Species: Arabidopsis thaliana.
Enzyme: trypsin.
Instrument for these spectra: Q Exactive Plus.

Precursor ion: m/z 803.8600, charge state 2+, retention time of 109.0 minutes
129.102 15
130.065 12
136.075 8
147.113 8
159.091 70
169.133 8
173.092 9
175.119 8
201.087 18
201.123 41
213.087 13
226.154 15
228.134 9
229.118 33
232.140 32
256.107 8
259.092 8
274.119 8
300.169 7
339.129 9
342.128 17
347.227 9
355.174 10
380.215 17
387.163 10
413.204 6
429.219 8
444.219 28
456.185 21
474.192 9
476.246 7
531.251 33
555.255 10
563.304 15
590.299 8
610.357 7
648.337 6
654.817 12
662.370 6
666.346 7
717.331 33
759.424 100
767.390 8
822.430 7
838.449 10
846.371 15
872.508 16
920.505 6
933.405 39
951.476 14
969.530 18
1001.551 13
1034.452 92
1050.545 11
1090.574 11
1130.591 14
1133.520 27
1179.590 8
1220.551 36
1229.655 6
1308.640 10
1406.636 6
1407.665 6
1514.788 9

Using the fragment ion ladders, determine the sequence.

The precursor, m/z 803.8600 with charge state 2+, has neutral mass 1605.705 Da.

Stepping through the y ions from the C-terminus, beginning from water plus a proton (19.018):
y1 175.119: +156.101 = R
y2 232.140: +57.021 = G
y4 444.219: +212.079 = a gap that fits D + P (order open)
y5 531.251: +87.032 = S
y6 717.331: +186.080 = W
y7 846.371: +129.040 = E
y8 933.405: +87.034 = S
y9 1034.452: +101.047 = T
y10 1133.520: +99.068 = V
y11 1220.551: +87.031 = S
y12 1406.636: +186.085 = W
Delta (MH+ - last y): 200.08 = a gap that fits A + E, or C + P (order open)

b ladder, read from the N-terminal end, beginning with a proton (1.007):
b2 201.087: +200.080 = a gap that fits A + E, or C + P (order open)
b3 387.163: +186.076 = W
b4 474.192: +87.029 = S

The steps fix (200.080 Da)WSVTSEWS(212.079 Da)GR, where a mass stands for residues that they leave open.

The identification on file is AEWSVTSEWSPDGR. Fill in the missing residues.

Gap 200.080 -> AE (200.080)
Gap 212.079 -> PD (212.080)
Its calculated mass is 1605.706 Da, and the precursor gives 1605.705.

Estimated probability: 0.99
Fragment matches: 175.119 y1, 232.140 y2, 444.219 y4, 531.251 y5, 717.331 y6, 846.371 y7, 933.405 y8, 1034.452 y9, 1133.520 y10, 1220.551 y11, 1406.636 y12, 201.087 b2, 387.163 b3, 474.192 b4, 456.185 b4-H2O, 555.255 b5-H2O, 173.092 a2, 201.123 int(VT), 213.087 int(PD), 256.107 int(WS-H2O), 274.119 int(WS), 159.091 Imm-W
Probable second peptide in the scan: VEPDEPKVGVEVEELPVSESLK/3 at m/z 803.42, with 147.113 y1, 229.118 b2, 347.227 y3, 563.304 y5, 662.370 y6, 759.424 y7, 872.508 y8, 951.476 b9, 1001.551 y9, 1050.545 b10, 1130.591 y10, 1179.590 b11, 1229.655 y11, 1514.788 y14